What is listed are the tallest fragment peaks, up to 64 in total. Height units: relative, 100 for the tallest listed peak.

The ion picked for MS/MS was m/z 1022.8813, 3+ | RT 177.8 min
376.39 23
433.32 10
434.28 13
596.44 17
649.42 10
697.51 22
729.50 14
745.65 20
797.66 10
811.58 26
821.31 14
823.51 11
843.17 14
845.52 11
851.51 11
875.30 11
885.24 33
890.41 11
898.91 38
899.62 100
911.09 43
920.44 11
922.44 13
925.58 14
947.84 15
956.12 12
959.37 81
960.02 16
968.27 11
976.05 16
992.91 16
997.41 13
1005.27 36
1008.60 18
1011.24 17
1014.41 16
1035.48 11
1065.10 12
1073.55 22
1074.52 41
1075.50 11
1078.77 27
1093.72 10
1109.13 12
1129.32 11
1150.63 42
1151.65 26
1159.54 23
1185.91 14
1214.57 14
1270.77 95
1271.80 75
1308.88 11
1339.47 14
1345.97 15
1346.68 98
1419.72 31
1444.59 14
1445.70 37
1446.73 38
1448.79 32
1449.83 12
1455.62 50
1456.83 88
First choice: (+229.16)-C(+57.02)SC(+57.02)LTALDMTGK(+229.16)PVYTLTYGK(+229.16) (very strong, 99%)
PTMs: a TMT 6/10/11-plex tag on the N-terminus, carbamidomethylation on C1, carbamidomethylation on C3, a TMT 6/10/11-plex tag on K12 and a TMT 6/10/11-plex tag on K21
Elemental formula: C127[13C]12H227N28[15N]3O39S3
Backbone bonds with an ion: 16 of 20
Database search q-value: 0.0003
From protein: Disco-interacting protein 2 homolog B (DIP2B, Q9P265)
Taxon: Homo sapiens
Order not fixed by the main ion series: S2-L4, M9-T10, G11-K12
Matched peaks: 376.39 = y1 | 433.32 = y2 | 596.44 = y3 | 697.51 = y4 | 823.51 = a5 | 843.17 = y11^2 | 851.51 = b5 | 898.91 = b12^2 | 922.44 = b6 | 947.84 = b13^2 | 959.37 = y13^2 | 997.41 = b14^2 | 1035.48 = b7 | 1073.55 = y15^2 | 1074.52 = y7 | 1075.50 = y7+i | 1078.77 = b15^2 | 1129.32 = b16^2 | 1150.63 = b8 | 1151.65 = b8+i | 1159.54 = y17^2 | 1185.91 = b17^2 | 1270.77 = y9 | 1271.80 = y9+i | 1308.88 = b19-H2O^2 | 1339.47 = y20^2 | 1346.68 = b20^2

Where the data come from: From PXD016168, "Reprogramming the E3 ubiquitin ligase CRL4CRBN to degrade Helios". This one is from Homo sapiens. Conditions of this sample: run type: fraction series; strain: Jurkat; material: cells; health: T-cell acute lymphoblastic leukemia cell line; time: 4 hours; tmt channels: vehicle (DMSO) x3, ALV1 1 µM, ALV2 1 µM; fraction: 7. The peptides come from proteins digested with trypsin. Instrument used: Orbitrap Fusion Lumos. Fragmentation used: CID. MS2 resolution: low (0.5 m/z tolerance).